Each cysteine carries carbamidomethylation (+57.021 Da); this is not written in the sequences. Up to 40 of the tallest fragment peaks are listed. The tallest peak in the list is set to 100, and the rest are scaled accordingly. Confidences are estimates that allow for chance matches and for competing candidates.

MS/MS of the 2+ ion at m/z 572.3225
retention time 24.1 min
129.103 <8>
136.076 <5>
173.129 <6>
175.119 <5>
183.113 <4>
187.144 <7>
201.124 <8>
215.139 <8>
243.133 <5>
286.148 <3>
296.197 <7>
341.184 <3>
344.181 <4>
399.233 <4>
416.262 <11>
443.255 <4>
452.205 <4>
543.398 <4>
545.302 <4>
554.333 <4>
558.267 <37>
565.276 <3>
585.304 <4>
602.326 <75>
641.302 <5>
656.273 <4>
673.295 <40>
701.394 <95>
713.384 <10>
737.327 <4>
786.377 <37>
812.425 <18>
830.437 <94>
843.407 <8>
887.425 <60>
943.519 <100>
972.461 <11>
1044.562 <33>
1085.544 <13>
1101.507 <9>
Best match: VTLEVGELQR
Match probability: 99%
Mods: none
Elemental formula: C49H86N14O17
Calculated monoisotopic mass: 1142.6295 Da
Explained intensity: 65%
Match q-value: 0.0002
Protein match: V-type proton ATPase subunit a (PPAR00522_LOCUS17434, A0A7S0VAI9)
Fragment assignments:
129.103 <8> [?]
136.076 <5> [?]
173.129 <6> [a2]
175.119 <5> [y1]
183.113 <4> [b2-H2O]
187.144 <7> [int. TL-CO]
201.124 <8> [b2]
215.139 <8> [int. TL]
243.133 <5> [int. LE]
286.148 <3> [y2-NH3]
296.197 <7> [b3-H2O]
341.184 <3> [?]
344.181 <4> [int. TLE]
399.233 <4> [y3-NH3]
416.262 <11> [y3]
443.255 <4> [b4]
452.205 <4> [?]
543.398 <4> [?]
545.302 <4> [y4]
554.333 <4> [?]
558.267 <37> [?]
565.276 <3> [?]
585.304 <4> [y5-NH3]
602.326 <75> [y5]
641.302 <5> [?]
656.273 <4> [?]
673.295 <40> [?]
701.394 <95> [y6]
713.384 <10> [?]
737.327 <4> [?]
786.377 <37> [?]
812.425 <18> [y7-H2O]
830.437 <94> [y7]
843.407 <8> [?]
887.425 <60> [?]
943.519 <100> [y8]
972.461 <11> [?]
1044.562 <33> [y9]
1085.544 <13> [?]
1101.507 <9> [?]
Probable co-eluting peptide: GSITLDYYGR, 2+, precursor 572.79. Ions: 558.267 [y4] | 673.295 [y5] | 786.377 [y6] | 887.425 [y7]

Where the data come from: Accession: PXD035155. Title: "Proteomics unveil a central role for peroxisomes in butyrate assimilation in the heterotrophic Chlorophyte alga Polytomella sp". Biological source: Polytomella sp. SAG 198.80. Sample details: strain: SAG 198.80; material: cells; medium: HAP medium with acetate (1 gC/L); time: exponential growth phase. Protein digestion was performed with trypsin. Which instrument? Q Exactive HF.